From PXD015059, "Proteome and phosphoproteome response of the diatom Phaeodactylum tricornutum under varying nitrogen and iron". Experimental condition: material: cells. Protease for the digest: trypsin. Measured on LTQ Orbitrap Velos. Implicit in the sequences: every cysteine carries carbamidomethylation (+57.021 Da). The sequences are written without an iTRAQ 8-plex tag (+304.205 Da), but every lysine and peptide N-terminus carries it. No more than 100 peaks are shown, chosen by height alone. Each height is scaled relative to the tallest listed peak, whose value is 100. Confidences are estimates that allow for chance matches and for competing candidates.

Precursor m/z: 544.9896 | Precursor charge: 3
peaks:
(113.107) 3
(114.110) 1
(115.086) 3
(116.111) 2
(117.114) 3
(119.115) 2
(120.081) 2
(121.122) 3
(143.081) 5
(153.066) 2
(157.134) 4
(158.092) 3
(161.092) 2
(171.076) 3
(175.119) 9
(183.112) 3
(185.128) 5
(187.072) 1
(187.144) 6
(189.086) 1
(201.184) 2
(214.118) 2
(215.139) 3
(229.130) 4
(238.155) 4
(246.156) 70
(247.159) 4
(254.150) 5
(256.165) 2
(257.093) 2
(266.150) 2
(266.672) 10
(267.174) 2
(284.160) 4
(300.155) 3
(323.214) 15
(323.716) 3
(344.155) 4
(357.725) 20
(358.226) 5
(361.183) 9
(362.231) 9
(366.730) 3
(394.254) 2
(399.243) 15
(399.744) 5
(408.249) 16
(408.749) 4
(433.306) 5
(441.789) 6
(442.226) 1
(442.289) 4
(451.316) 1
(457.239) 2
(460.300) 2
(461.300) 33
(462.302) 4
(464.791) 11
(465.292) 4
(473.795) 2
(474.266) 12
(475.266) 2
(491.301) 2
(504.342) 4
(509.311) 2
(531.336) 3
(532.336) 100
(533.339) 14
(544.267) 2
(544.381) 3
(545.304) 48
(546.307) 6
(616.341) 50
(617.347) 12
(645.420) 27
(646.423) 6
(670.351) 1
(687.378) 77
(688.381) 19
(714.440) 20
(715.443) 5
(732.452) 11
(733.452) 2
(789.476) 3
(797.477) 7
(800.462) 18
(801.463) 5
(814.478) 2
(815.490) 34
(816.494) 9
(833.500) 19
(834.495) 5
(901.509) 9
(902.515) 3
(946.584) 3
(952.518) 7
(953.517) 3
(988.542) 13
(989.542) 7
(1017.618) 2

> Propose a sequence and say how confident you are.
GVAISTLAAALDAR [0.99]

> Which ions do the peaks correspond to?
532.34	b3
687.38	y7
246.16	y2
616.34	y6
815.49	b6-H2O
461.30	b2
645.42	b4
714.44	b5-H2O
833.50	b6
688.38	y7+i
800.46	y8
533.34	b3+i
988.54	y10
617.35	y6+i
474.27	y4
732.45	b5
361.18	y3
816.49	b6-H2O+i
175.12	y1
901.51	y9
362.23	b1
989.54	y10+i
187.14	int TL-CO
646.42	b4+i
185.13	int AI
433.31	a2
715.44	b5-H2O+i
143.08	int AA
801.46	y8+i
504.34	a3
229.13	y2-NH3
157.13	int AI-CO
344.16	y3-NH3
247.16	y2+i
462.30	b2+i
946.58	b7
171.08	int ST-H2O
902.52	y9+i
113.11	reporter ion
115.09	int AA-CO
215.14	int TL
121.12	reporter ion
117.11	reporter ion
300.16	int ALD
158.09	y1-NH3
256.17	int LAA
214.12	int AAA
119.12	reporter ion
116.11	reporter ion
457.24	y4-NH3
161.09	int ST-CO
475.27	y4+i
1017.62	b8
733.45	b5+i
114.11	reporter ion
187.07	int DA
670.35	y7-NH3
189.09	int ST

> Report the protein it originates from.
phosphogluconate dehydrogenase (NADP(+)-dependent, decarboxylating) (PTTT1_LOCUS6543, A0A8J9RZK2), residues 98 to 111.

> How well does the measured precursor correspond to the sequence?
Against the calculated m/z of 544.9911, the error is -2.7 ppm.